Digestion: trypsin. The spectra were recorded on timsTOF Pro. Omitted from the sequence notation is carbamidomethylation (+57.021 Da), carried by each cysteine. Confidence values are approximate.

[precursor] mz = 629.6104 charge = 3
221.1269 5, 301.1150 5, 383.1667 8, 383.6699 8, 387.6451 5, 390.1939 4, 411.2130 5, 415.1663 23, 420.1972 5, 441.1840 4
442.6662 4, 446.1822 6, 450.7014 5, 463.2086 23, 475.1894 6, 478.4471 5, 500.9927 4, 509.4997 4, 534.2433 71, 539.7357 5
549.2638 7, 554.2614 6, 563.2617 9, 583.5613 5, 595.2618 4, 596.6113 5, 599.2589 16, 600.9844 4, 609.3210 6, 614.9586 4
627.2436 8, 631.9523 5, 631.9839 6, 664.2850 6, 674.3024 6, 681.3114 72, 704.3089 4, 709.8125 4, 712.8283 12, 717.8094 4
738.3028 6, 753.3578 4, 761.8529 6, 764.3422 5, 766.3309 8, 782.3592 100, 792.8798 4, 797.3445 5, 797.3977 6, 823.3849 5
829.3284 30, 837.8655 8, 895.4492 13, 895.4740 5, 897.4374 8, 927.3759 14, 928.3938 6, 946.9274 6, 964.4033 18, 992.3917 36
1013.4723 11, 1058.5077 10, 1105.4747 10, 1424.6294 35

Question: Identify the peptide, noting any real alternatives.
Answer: M(+15.99)FAPHNDYITFACQR
Match probability: 99%

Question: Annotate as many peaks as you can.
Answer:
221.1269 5 ?, 301.1150 5 ?, 383.1667 8 y(6)-NH3^2, 383.6699 8 ?, 387.6451 5 ?, 390.1939 4 ?, 411.2130 5 ?, 415.1663 23 b(7)^2, 420.1972 5 internal APHN, 441.1840 4 ?
442.6662 4 ?, 446.1822 6 y(3)-NH3, 450.7014 5 ?, 463.2086 23 ?, 475.1894 6 ?, 478.4471 5 ?, 500.9927 4 ?, 509.4997 4 ?, 534.2433 71 y(4), 539.7357 5 ?
549.2638 7 ?, 554.2614 6 ?, 563.2617 9 ?, 583.5613 5 ?, 595.2618 4 ?, 596.6113 5 ?, 599.2589 16 ?, 600.9844 4 ?, 609.3210 6 ?, 614.9586 4 ?
627.2436 8 ?, 631.9523 5 ?, 631.9839 6 ?, 664.2850 6 y(5)-NH3, 674.3024 6 ?, 681.3114 72 y(5), 704.3089 4 b(12)-NH3^2, 709.8125 4 ?, 712.8283 12 ?, 717.8094 4 ?
738.3028 6 ?, 753.3578 4 ?, 761.8529 6 ?, 764.3422 5 y(6)-H2O, 766.3309 8 ?, 782.3592 100 y(6), 792.8798 4 ?, 797.3445 5 ?, 797.3977 6 ?, 823.3849 5 ?
829.3284 30 b(7), 837.8655 8 ?, 895.4492 13 y(7), 895.4740 5 ?, 897.4374 8 ?, 927.3759 14 ?, 928.3938 6 b(8)-CH4SO, 946.9274 6 ?, 964.4033 18 a(8), 992.3917 36 b(8)
1013.4723 11 ?, 1058.5077 10 y(8), 1105.4747 10 b(9), 1424.6294 35 b(12)

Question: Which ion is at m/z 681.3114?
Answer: Assignment for m/z 681.3114: y(5), i.e. the last 5 residues (FACQR), charge 1+.

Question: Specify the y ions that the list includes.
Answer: y4, y5, y6, y7 and y8.

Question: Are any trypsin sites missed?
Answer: None present.

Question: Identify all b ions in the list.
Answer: b7, b8, b9 and b12.